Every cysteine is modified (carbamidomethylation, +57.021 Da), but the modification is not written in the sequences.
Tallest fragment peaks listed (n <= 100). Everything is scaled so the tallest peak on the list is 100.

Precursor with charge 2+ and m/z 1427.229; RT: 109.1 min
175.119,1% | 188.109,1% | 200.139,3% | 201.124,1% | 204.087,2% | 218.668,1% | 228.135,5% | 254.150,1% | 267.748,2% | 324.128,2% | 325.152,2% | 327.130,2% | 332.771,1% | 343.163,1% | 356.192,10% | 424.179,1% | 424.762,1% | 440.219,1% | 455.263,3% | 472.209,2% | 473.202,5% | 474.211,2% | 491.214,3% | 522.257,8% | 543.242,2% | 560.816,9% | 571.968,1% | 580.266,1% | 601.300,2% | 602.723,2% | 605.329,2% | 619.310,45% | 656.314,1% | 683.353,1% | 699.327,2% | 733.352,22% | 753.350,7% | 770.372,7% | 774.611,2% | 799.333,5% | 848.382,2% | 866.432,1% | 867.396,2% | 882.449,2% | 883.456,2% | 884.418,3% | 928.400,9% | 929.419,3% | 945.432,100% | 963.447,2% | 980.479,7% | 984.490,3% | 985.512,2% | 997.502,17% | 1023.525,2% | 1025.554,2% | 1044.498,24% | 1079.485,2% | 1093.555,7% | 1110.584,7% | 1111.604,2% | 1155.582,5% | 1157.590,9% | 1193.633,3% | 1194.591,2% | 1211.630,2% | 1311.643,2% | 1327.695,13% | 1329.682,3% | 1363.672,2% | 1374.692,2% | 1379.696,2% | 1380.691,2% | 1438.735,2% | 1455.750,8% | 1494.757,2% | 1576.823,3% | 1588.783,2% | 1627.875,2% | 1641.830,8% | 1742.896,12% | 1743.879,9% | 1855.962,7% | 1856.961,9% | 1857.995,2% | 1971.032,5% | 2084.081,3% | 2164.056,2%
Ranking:
* NIQVDEANLLTWQGLIVPDNPPYDK as its M+1 isotope, probability 0.90
PTMs: none; Elemental formula: C129H198N32O41; Monoisotopic mass: 2851.4392 Da; Matched intensity: 76%; Species: Homo sapiens; Order not shown by the fragments: N1-I2, D5-E6, G14-L15, P22-K25
Fragment annotation: 200.139 (a2); 228.135 (b2); 327.130 (int. PDN); 343.163 (int. QVD); 356.192 (b3); 455.263 (b4); 473.202 (int. PPYD); 522.257 (y4); 601.300 (y5-H2O); 619.310 (y5); 699.327 (b6); 733.352 (y6); 753.350 (b7-NH3); 770.372 (b7); 848.382 (y7); 867.396 (b8-NH3); 884.418 (b8); 928.400 (y8-NH3); 945.432 (y8); 980.479 (b9-NH3); 997.502 (b9); 1044.498 (y9); 1093.555 (b10-NH3); 1110.584 (b10); 1157.590 (y10); 1193.633 (b11-H2O); 1194.591 (b11-NH3); 1211.630 (b11); 1327.695 (y12); 1379.696 (b12-H2O); 1380.691 (b12-NH3); 1438.735 (y13-NH3); 1455.750 (y13); 1641.830 (y14); 1742.896 (y15); 1855.962 (y16); 1856.961 (y16 iso1)

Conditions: Species of origin: Homo sapiens. enzyme=trypsin. The spectra were recorded with HCD fragmentation.